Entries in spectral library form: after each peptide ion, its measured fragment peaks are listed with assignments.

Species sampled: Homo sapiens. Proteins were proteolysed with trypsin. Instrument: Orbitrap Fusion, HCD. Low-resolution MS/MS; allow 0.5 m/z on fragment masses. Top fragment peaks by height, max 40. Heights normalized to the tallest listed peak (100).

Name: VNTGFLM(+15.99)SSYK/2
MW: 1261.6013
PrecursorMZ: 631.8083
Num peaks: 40
129.1 51 y(1)-H2O
147.1 29 y(1)
169.1 27
175.1 28
186.1 25 a(2)
197.1 39 b(2)-NH3
214.1 60 b(2)
216.1 34
233.1 17
315.1 18 b(3)
372.2 23 b(4)
484.3 47 y(4)
486.2 20
487.3 17
493.3 20
516.4 28 y(9)-H2O++
550.4 30
551.2 26
567.4 49
573.5 60
599.4 42
600.4 100
613.5 34
614.4 38 b(6)-H2O
680.5 45
713.6 17
744.4 69 y(6)
745.3 21 y(6) iso1
811.5 30
875.4 28
884.5 43
885.5 20
891.4 40 y(7)
892.4 17 y(7) iso1
948.5 68 y(8)
949.6 36 y(8) iso1
985.5 53
986.5 26
1049.5 69 y(9)
1050.5 41 y(9) iso1
How sure: 99%